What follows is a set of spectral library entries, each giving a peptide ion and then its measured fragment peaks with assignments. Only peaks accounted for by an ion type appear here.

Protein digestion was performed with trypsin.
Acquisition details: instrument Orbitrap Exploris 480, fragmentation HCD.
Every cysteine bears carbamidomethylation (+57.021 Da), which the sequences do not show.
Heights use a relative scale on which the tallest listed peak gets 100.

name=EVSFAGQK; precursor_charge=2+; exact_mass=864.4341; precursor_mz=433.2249
101.071[19] (immonium Q) | 102.055[27] (a1) | 120.081[66] (immonium F) | 129.102[100] (y1-H2O) | 130.086[29] (y1-NH3) | 147.113[61] (y1)
201.123[79] (a2) | 211.108[7] (b2-H2O) | 229.119[9] (b2) | 258.145[8] (y2-NH3) | 298.138[9] (b3-H2O) | 332.193[22] (y3)
403.230[52] (y4) | 550.301[17] (y5) | 637.331[63] (y6)
$$$$
Reliability: confident, 98%

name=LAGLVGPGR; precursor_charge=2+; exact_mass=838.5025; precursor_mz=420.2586
129.102[8] (internal-VG-CO) | 143.118[12] (internal-GL-CO) | 155.082[2] (internal-GP) | 157.097[2] (internal-VG) | 157.134[54] (a2) | 158.092[4] (y1-NH3)
171.113[6] (internal-GL) | 175.119[17] (y1) | 185.129[37] (b2) | 185.165[8] (internal-LV-CO) | 213.160[18] (internal-LV) | 242.150[47] (b3)
270.181[4] (internal-GLV) | 312.164[4] (y3-NH3) | 327.239[23] (a4) | 329.193[10] (y3) | 341.218[5] (internal-AGLV) | 355.234[8] (b4)
369.188[8] (y4-NH3) | 386.215[67] (y4) | 468.257[2] (y5-NH3) | 485.283[75] (y5) | 598.369[9] (y6) | 655.389[100] (y7)
726.426[45] (y8)
$$$$
Reliability: confident, 99%

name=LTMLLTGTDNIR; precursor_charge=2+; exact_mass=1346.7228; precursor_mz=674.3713
104.053[27] (immonium M) | 175.119[37] (y1) | 187.144[16] (a2) | 197.129[17] (b2-H2O) | 215.139[27] (b2) | 254.150[9] (internal-LTG-H2O)
272.160[12] (internal-LTG) | 288.203[7] (y2) | 328.169[42] (b3-H2O) | 346.180[27] (b3) | 402.246[9] (y3) | 431.268[8] (a4)
441.250[7] (b4-H2O) | 459.265[16] (b4) | 618.320[7] (y5) | 665.364[8] (parent-H2O²⁺) | 776.390[100] (y7) | 871.466[8] (y8-H2O)
889.474[73] (y8) | 1002.556[27] (y9)
$$$$
Reliability: confident, 99%

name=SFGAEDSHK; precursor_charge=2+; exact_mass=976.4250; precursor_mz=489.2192
101.071[5] (internal-GA-CO) | 102.055[2] (immonium E) | 110.071[7] (immonium H) | 120.081[24] (immonium F) | 129.066[3] (internal-GA) | 129.102[19] (y1-H2O)
130.086[5] (y1-NH3) | 147.113[11] (y1) | 205.097[2] (internal-FG) | 207.113[100] (a2) | 225.098[3] (internal-SH) | 235.108[13] (b2)
266.161[2] (y2-H2O) | 284.172[5] (y2) | 292.129[7] (b3) | 343.659[2] (y6²⁺) | 371.203[5] (y3) | 372.169[4] (y7²⁺)
445.704[6] (y8²⁺) | 486.230[4] (y4) | 686.312[8] (y6) | 725.323[6] (y7-H2O) | 743.332[70] (y7) | 890.408[1] (y8)
$$$$
Reliability: confident, 99%

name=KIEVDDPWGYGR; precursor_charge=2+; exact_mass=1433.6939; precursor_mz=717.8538
101.107[7] (a1) | 136.076[7] (immonium Y) | 175.119[7] (y1) | 201.123[3] (internal-EV-CO) | 214.192[5] (a2) | 215.139[3] (internal-IE-CO)
224.176[4] (b2-H2O) | 225.159[4] (b2-NH3) | 229.119[2] (internal-EV) | 232.140[5] (y2) | 242.186[8] (b2) | 243.133[4] (internal-IE)
342.202[1] (internal-IEV) | 343.235[2] (a3) | 353.219[5] (b3-H2O) | 354.203[2] (b3-NH3) | 371.228[8] (b3) | 395.204[2] (y3)
442.302[5] (a4) | 452.225[7] (y4) | 459.173[2] (internal-EVDD) | 470.297[4] (b4) | 585.324[6] (b5) | 638.308[3] (y5)
683.330[2] (b6-NH3) | 700.351[22] (b6) | 708.853[2] (parent-H2O²⁺) | 709.341[8] (parent-NH3²⁺) | 735.357[100] (y6) | 850.384[17] (y7)
965.410[23] (y8) | 1064.479[23] (y9) | 1175.513[6] (y10-H2O) | 1193.522[58] (y10) | 1306.606[24] (y11)
$$$$
Reliability: confident, 99%

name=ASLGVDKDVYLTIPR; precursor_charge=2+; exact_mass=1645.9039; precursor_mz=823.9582
136.076[14] (immonium Y) | 143.118[7] (internal-LG-CO) | 159.077[11] (b2) | 171.113[11] (internal-LG) | 175.119[28] (y1) | 187.144[8] (internal-LT-CO)
201.123[9] (internal-SL) | 215.139[16] (internal-LT) | 244.128[12] (internal-DK) | 254.149[25] (b3-H2O) | 255.144[14] (y2-NH3) | 258.145[8] (internal-SLG)
272.174[58] (y2) | 329.182[42] (b4) | 385.209[10] (internal-LGVD) | 385.255[15] (y3) | 400.254[18] (a5) | 410.240[9] (b5-H2O)
428.251[11] (b5) | 486.304[20] (y4) | 543.278[9] (b6) | 552.826[11] (y9²⁺) | 599.388[23] (y5) | 610.337[13] (y10²⁺)
659.874[7] (y11²⁺) | 688.383[55] (b13²⁺) | 744.924[50] (y13²⁺) | 762.447[42] (y6) | 786.401[26] (b8) | 788.442[27] (y14²⁺)
814.956[37] (parent-H2O²⁺) | 861.519[44] (y7) | 885.469[13] (b9) | 976.546[72] (y8) | 1104.643[43] (y9) | 1219.668[100] (y10)
1318.736[14] (y11) | 1375.756[43] (b13)
$$$$
Reliability: confident, 99%